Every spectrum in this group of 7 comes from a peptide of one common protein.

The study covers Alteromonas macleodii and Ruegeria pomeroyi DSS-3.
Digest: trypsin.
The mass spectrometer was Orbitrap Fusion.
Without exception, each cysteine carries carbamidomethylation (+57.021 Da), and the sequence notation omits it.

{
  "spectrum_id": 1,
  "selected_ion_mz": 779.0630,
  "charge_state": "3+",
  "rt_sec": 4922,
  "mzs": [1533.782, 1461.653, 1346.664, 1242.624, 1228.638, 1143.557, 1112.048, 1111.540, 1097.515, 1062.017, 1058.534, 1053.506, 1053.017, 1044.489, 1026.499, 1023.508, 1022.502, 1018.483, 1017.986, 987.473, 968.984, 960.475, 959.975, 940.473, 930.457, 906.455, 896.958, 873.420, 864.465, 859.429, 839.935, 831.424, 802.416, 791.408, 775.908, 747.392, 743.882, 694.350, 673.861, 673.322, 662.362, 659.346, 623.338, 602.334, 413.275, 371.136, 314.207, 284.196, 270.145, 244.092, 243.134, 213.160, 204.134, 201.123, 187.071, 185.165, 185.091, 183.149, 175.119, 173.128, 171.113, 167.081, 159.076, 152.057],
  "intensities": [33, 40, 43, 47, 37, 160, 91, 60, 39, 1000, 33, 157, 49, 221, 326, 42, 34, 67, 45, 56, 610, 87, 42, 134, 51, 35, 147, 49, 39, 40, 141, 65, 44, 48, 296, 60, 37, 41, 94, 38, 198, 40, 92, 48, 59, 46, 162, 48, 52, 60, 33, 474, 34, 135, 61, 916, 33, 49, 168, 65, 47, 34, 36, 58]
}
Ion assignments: 175.119 y1, 662.362 y5, 791.408 y6, 623.338 y10(2+), 673.861 y11(2+), 747.392 y12(2+), 775.908 y13(2+), 839.935 y14(2+), 896.958 y15(2+), 940.473 y16(2+), 968.984 y17(2+), 1026.499 y18(2+), 1062.017 y19(2+), 1111.540 y20(2+), 213.160 b2, 284.196 b3, 1058.534 y8-NH3, 1228.638 y10-NH3, 1533.782 y13-NH3, 831.424 y14-NH3(2+), 959.975 y17-H2O(2+), 960.475 y17-NH3(2+), 1017.986 y18-NH3(2+), 1053.017 y19-H2O(2+), 1053.506 y19-NH3(2+), 185.165 a2, 159.076 TG internal, 171.113 VA internal, 187.071 AD internal, 244.092 ADG internal, 1018.483 y18-NH3(2+) isotope, 1112.048 y20(2+) isotope
Candidate peptides:
1. LVADGSNQGFTGLQREPYLNR (very strong)

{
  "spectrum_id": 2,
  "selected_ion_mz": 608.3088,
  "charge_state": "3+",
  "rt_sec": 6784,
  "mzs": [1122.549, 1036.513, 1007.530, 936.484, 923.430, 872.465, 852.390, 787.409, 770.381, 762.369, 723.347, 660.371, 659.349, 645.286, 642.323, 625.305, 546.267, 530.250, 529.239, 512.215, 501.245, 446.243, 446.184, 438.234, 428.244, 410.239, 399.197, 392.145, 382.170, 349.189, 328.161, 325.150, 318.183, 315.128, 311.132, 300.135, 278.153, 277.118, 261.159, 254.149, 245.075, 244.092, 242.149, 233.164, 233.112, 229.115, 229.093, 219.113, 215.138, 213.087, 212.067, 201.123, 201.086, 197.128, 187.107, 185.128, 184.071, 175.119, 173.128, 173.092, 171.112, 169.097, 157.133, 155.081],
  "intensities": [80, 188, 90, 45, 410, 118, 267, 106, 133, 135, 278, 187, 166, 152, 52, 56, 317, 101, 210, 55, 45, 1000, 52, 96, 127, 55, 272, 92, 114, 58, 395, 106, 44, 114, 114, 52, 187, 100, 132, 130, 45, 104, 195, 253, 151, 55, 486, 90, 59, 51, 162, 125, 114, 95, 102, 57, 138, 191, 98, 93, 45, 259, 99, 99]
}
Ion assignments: 278.153 y2, 349.189 y3, 446.243 y4, 723.347 y6, 852.390 y7, 923.430 y8, 1036.513 y9, 229.093 b2, 328.161 b3, 399.197 b4, 546.267 b5, 659.349 b6, 787.409 b7, 212.067 b2-NH3, 311.132 b3-NH3, 382.170 b4-NH3, 529.239 b5-NH3, 642.323 b6-NH3, 770.381 b7-NH3, 157.133 IA-CO internal, 169.097 PA internal, 171.112 VA internal, 173.092 AE-CO internal, 185.128 IA internal, 201.086 AE internal, 219.113 AF internal, 233.164 FL-CO internal, 242.149 LQ internal, 244.092 EN internal, 261.159 FL internal, 300.135 PAM internal, 315.128 AEN internal, 318.183 VAF internal
Candidate peptides:
1. NNVAFLQIAENYPAMK (very strong)

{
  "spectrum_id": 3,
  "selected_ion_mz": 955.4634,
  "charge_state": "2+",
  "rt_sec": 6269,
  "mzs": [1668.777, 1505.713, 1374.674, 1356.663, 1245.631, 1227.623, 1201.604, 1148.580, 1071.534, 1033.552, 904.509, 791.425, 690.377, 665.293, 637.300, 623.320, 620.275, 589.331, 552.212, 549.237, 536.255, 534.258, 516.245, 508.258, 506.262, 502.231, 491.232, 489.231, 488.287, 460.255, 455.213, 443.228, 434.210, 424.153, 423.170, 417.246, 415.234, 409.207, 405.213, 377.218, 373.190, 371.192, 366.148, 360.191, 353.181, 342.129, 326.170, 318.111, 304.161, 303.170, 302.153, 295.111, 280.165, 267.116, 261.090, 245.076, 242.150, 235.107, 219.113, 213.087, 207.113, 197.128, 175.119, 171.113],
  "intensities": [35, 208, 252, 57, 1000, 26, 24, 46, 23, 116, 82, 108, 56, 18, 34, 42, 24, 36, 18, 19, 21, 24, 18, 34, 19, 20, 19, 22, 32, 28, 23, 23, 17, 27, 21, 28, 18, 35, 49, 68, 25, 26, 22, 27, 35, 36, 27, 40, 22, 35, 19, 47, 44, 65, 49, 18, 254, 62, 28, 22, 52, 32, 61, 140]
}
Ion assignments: 175.119 y1, 304.161 y2, 417.246 y3, 488.287 y4, 589.331 y5, 690.377 y6, 791.425 y7, 904.509 y8, 1033.552 y9, 1148.580 y10, 1245.631 y11, 623.320 y11(2+), 1374.674 y12, 1505.713 y13, 1668.777 y14, 171.113 b2, 242.150 b3, 405.213 b4, 536.255 b5, 665.293 b6, 1227.623 y11-H2O, 1356.663 y12-H2O, 377.218 a4, 508.258 a5, 637.300 a6, 207.113 AY-CO internal, 213.087 PD internal, 235.107 AY internal, 245.076 DE internal, 261.090 ME internal, 267.116 YM-CO internal, 295.111 YM internal, 342.129 EPD internal, 366.148 AYM internal, 424.153 YME internal, 455.213 PDEL internal
Candidate peptides:
1. GLAYMEPDELTTTALER (very strong)

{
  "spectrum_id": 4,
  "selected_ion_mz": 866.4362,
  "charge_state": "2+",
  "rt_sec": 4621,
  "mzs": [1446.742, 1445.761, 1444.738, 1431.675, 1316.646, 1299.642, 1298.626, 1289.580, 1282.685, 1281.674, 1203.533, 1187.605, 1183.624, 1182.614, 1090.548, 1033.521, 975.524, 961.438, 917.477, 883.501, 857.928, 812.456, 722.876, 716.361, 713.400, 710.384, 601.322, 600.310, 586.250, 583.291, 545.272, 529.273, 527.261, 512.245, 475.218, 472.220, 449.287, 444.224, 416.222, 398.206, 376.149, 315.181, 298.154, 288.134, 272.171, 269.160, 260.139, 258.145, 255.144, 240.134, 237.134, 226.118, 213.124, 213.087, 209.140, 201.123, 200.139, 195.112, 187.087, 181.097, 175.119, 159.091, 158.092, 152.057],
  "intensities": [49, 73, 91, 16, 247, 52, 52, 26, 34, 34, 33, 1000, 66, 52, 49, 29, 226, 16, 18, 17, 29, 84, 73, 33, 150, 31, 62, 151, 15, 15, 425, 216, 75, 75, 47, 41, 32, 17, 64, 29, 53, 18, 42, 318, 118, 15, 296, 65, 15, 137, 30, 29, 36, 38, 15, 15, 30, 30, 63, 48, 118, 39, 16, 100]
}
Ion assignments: 175.119 y1, 529.273 y4, 600.310 y5, 713.400 y6, 812.456 y7, 975.524 y8, 1090.548 y9, 1187.605 y10, 1316.646 y11, 1444.738 y12, 722.876 y12(2+), 288.134 b2, 545.272 b4, 158.092 y1-NH3, 512.245 y4-NH3, 1298.626 y11-H2O, 527.261 b4-H2O, 260.139 a2, 857.928 prec-NH3(2+), 213.087 PD internal, 226.118 PQ internal, 240.134 KE-H2O internal, 258.145 KE internal, 315.181 WK internal, 376.149 PDY internal, 444.224 WKE internal, 475.218 PDYV internal, 159.091 immonium W
Candidate peptides:
1. TWKEPDYVLAPQER (very strong)

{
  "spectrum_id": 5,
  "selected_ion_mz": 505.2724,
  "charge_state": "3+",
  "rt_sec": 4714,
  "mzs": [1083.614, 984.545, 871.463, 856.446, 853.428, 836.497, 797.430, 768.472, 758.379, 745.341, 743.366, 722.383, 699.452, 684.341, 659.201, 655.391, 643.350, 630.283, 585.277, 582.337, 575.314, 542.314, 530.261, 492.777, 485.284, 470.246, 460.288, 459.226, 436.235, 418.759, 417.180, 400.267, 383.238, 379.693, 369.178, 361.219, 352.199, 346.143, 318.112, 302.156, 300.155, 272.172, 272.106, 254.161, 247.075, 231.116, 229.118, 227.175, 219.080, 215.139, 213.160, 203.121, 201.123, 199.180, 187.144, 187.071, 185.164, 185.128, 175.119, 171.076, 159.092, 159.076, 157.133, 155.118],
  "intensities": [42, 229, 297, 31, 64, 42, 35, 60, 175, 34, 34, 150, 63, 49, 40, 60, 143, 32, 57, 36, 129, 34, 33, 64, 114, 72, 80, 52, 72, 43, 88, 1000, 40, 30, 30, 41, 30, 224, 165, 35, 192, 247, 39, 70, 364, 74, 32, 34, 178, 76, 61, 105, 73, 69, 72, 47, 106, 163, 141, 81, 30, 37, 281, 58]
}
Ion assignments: 400.267 y3, 758.379 y6, 379.693 y6(2+), 436.235 y7(2+), 984.545 y8, 492.777 y8(2+), 1083.614 y9, 542.314 y9(2+), 185.128 b2, 300.155 b3, 530.261 b5, 643.350 b6, 871.463 b8, 383.238 y3-NH3, 157.133 a2, 185.164 VI-CO internal, 187.071 AD internal, 199.180 IL-CO internal, 201.123 LD-CO internal, 203.121 MV-CO internal, 213.160 VI internal, 219.080 DM-CO internal, 227.175 IL internal, 229.118 LD internal, 231.116 MV internal, 247.075 DM internal, 254.161 PR internal, 318.112 ADM internal, 346.143 DMV internal, 417.180 ADMV internal, 459.226 DMVI internal
Candidate peptides:
1. LADMVILDQDPRK (very strong)
Looks chimeric with: GTMFDVVSR, charge 2, m/z 506.25; its peaks: 159.076 b2, 175.119 y1, 361.219 y3, 460.288 y4, 575.314 y5, 722.383 y6, 853.428 y7

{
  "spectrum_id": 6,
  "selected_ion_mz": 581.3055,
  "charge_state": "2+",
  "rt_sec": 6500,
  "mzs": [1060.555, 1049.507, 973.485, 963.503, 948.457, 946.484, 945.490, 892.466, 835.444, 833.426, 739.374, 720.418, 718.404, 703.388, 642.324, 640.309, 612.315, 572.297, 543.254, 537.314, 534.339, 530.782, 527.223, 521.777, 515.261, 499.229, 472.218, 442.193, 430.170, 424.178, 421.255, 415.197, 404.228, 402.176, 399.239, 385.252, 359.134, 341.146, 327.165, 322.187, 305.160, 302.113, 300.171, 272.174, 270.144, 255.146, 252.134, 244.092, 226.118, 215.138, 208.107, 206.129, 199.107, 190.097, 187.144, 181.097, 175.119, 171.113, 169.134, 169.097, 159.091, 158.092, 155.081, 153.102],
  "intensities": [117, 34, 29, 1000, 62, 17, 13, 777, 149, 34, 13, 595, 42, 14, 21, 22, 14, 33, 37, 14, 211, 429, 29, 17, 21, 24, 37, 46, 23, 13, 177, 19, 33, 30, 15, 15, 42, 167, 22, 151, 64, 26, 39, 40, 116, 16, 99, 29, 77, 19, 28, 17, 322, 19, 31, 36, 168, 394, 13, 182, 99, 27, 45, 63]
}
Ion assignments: 175.119 y1, 322.187 y2, 421.255 y3, 534.339 y4, 720.418 y5, 835.444 y6, 892.466 y7, 963.503 y8, 1060.555 y9, 530.782 y9(2+), 199.107 b2, 270.144 b3, 327.165 b4, 442.193 b5, 158.092 y1-NH3, 305.160 y2-NH3, 404.228 y3-NH3, 703.388 y5-NH3, 945.490 y8-H2O, 946.484 y8-NH3, 521.777 y9-H2O(2+), 181.097 b2-H2O, 252.134 b3-H2O, 424.178 b5-H2O, 171.113 a2, 572.297 prec-H2O(2+), 169.097 PA internal, 226.118 PAG internal, 244.092 AGD internal, 272.174 WL-CO internal, 300.171 WL internal, 302.113 DW internal, 341.146 PAGD internal, 359.134 GDW internal, 399.239 WLV internal, 415.197 DWL internal, 430.170 AGDW internal, 472.218 GDWL internal, 527.223 PAGDW internal, 640.309 PAGDWL internal, 159.091 immonium W
Candidate peptides:
1. TPAGDWLVFR (very strong)

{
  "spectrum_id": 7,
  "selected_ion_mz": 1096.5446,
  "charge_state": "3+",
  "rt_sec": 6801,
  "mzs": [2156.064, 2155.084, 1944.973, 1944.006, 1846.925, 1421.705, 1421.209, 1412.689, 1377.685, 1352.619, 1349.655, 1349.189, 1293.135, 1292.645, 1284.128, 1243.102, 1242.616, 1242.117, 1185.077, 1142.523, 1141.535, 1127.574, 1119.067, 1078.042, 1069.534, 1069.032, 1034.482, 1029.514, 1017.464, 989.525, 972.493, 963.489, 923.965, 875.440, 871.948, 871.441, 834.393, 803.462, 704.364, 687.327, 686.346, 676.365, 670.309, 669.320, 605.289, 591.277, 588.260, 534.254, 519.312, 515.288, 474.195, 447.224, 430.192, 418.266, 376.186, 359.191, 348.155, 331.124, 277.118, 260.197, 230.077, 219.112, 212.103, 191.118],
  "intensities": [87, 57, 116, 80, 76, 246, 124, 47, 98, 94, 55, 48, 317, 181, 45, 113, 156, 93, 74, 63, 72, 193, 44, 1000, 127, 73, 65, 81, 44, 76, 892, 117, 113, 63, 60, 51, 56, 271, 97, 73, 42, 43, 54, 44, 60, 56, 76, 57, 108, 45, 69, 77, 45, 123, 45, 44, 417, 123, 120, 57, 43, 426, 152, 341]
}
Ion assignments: 260.197 y2, 418.266 y4, 519.312 y5, 803.462 y8, 989.525 y10, 875.440 y17(2+), 1846.925 y18, 923.965 y18(2+), 972.493 y19(2+), 1029.514 y20(2+), 2155.084 y21, 1078.042 y21(2+), 1127.574 y22(2+), 1185.077 y23(2+), 1242.117 y24(2+), 1292.645 y25(2+), 1349.189 y26(2+), 1377.685 y27(2+), 1421.209 y28(2+), 219.112 b2, 348.155 b3, 447.224 b4, 534.254 b5, 591.277 b6, 704.364 b7, 1034.482 b10, 963.489 y19-H2O(2+), 1069.032 y21-H2O(2+), 1069.534 y21-NH3(2+), 1119.067 y22-NH3(2+), 1284.128 y25-NH3(2+), 1412.689 y28-NH3(2+), 686.346 b7-H2O, 1141.535 b22-NH3(2+), 191.118 a2, 676.365 a7, 212.103 PN internal, 230.077 ND internal, 277.118 FE internal, 331.124 TND internal, 359.191 SGLT internal, 376.186 FEV internal, 430.192 TNDV internal, 1242.616 y24(2+) isotope, 1293.135 y25(2+) isotope, 1421.705 y28(2+) isotope
Candidate peptides:
1. AFEVSGLTNDVPNPPGGEFVRDADGNLTGTIK (very strong)

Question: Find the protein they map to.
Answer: Amidohydrolase domain protein (SPOA0316, Q5LKR5, Ruegeria pomeroyi).

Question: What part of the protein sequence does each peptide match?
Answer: TPAGDWLVFR (116-125), AFEVSGLTNDVPNPPGGEFVRDADGNLTGTIK (168-199), NNVAFLQIAENYPAMK (200-215), LVADGSNQGFTGLQREPYLNR (303-323), GLAYMEPDELTTTALER (327-343), TWKEPDYVLAPQER (470-483), LADMVILDQDPRK (515-527).

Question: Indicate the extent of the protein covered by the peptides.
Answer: Coverage = 123/551 residues = 22%.